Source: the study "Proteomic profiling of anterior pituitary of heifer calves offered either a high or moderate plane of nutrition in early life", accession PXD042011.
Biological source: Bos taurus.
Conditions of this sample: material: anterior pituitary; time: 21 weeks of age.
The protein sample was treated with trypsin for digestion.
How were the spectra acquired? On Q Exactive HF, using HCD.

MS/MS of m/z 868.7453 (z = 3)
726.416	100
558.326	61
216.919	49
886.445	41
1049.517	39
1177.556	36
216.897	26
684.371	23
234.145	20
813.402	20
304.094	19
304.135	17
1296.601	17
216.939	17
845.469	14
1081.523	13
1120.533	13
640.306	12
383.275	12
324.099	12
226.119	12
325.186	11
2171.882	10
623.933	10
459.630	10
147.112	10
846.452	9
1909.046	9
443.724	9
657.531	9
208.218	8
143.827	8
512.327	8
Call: RLLEGDEGPNTGGMGAYC[Carbamidomethyl]PAPQVSK (firm)
Modified residues: carbamidomethylation on C18 | Molecular formula: C109H174N32O38S2 | Cleavages seen: 14 of 24 | Protein match: Trifunctional purine biosynthetic protein adenosine-3 (GART, Q59A32) | Location: 220-244 | Observed mass: 2603.214 Da
Fragment ions: y1 147.112; internal PQ 226.119; y2 234.145; internal YC[Carbamidomethyl] 324.099; internal PQV 325.186; b3 383.275; y8^2 443.724; b4 512.327; y5 558.326; b13-NH3^2 640.306; b6 684.371; y7 726.416; b7 813.402; y8 886.445; y9 1049.517; b10 1081.523; y10 1120.533; y11 1177.556; b13 1296.601